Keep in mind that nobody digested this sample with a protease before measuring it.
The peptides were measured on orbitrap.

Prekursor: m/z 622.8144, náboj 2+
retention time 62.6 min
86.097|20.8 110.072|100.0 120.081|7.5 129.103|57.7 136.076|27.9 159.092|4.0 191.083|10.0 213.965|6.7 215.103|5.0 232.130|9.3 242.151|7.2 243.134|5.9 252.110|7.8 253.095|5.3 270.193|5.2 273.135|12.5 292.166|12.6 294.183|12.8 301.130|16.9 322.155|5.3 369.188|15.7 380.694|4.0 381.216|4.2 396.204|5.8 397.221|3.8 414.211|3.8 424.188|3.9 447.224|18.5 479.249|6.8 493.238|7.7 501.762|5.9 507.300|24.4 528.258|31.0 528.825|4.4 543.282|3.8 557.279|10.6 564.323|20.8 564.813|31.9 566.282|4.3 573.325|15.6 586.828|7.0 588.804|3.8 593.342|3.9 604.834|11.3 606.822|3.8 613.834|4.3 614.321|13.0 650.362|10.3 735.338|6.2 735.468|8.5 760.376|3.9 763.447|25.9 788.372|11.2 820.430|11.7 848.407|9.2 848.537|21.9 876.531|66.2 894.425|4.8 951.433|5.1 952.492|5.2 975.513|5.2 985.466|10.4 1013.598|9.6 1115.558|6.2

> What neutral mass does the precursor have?
Subtract 1.00728 from the m/z and multiply the result by 2: 1243.614 Da.

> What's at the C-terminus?
F, that is, phenylalanine.

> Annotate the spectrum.
y2 +KF: 294.18
b2 +HY: 301.13
b3 +L: 414.21
b4 +N: 528.26
b6 +PY: 788.37
b7 +Y: 951.43
b3-H2O: 396.20
a2: 273.14
a6: 760.38
int PYY: 424.19
imm(L/I): 86.10
imm(H): 110.07
imm(F): 120.08
imm(Y): 136.08

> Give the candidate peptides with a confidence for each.
HYLNPYYKF
Confidence: 0.90
Further peaks fit a co-eluting peptide: RLPPEGILHNV (2+), giving y2 232.13, b2 270.19, y3 369.19, b5 593.34, b6 650.36, b7 763.45, b8 876.53